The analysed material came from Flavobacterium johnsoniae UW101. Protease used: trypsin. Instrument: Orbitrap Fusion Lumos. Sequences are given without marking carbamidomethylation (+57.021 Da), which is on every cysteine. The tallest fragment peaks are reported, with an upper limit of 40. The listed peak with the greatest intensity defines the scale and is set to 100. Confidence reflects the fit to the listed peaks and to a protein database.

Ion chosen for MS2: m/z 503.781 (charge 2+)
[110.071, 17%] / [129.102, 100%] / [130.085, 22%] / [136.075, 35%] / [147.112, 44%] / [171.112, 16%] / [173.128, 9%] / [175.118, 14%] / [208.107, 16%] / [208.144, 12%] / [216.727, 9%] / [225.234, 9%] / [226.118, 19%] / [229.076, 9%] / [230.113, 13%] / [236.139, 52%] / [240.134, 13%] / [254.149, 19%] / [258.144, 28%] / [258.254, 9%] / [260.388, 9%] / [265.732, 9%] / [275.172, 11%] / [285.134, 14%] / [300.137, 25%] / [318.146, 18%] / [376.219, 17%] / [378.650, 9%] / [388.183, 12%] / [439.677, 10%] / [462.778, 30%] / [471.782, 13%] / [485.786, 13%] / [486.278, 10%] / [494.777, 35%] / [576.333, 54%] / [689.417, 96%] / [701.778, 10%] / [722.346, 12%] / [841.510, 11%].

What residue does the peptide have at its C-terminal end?
Lysine, K.

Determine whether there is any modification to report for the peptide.
Yes. Modification entry: acetylation on the N-terminus and oxidation on M1.

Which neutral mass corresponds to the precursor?
1005.547 Da, the result of (m/z minus 1.00728) times 2.

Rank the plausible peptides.
(+42.01)-M(+15.99)KISLTQK
Match confidence: high
Not ruled out: none found

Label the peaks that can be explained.
129.102	y1-H2O+
130.085	y1-NH3+
147.112	y1+
254.149	b2-CH4SO+
258.144	y2-NH3+
275.172	y2+
300.137	b2-H2O+
318.146	b2+
376.219	y3+
471.782	prec-CH4SO++
494.777	prec-H2O++
576.333	y5+
689.417	y6+

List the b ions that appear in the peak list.
b2.

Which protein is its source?
Coproporphyrinogen-III oxidase (Fjoh_2542, A5FGU6), residues 1 to 8.